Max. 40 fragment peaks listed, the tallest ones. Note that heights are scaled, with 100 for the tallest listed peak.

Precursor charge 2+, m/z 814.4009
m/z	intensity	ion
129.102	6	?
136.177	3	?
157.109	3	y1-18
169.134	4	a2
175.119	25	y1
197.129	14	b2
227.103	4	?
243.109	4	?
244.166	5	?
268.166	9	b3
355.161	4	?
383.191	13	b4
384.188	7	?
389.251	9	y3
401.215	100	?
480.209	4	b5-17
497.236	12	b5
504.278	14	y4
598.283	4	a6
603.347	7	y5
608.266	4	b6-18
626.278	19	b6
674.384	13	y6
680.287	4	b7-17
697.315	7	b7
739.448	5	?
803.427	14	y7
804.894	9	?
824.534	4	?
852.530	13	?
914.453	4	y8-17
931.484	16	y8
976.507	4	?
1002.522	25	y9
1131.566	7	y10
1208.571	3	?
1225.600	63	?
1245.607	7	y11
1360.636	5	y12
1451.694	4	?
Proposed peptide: [Delta:H(2)C(2)]-LGADNEAQEAVDTLR [85%]
Mods: an acetaldehyde adduct on the N-terminus
Precursor mass error: +1.4 ppm
Share of listed intensity explained: 51%
Source protein: Proteasome-associated protein ECM29 homolog (CG8858, Q9V677)

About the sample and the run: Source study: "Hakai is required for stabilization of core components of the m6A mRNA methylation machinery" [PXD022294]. In terms of species, the sample is from Drosophila melanogaster. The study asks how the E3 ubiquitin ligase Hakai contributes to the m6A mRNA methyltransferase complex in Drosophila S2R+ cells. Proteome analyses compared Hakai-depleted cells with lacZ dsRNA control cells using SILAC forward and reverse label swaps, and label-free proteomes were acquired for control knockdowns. Sample details: strain: S2R+; material: cells; genotype: control knockdown (lacZ dsRNA). Proteolytic enzyme: trypsin. Setup: Q Exactive Plus, HCD.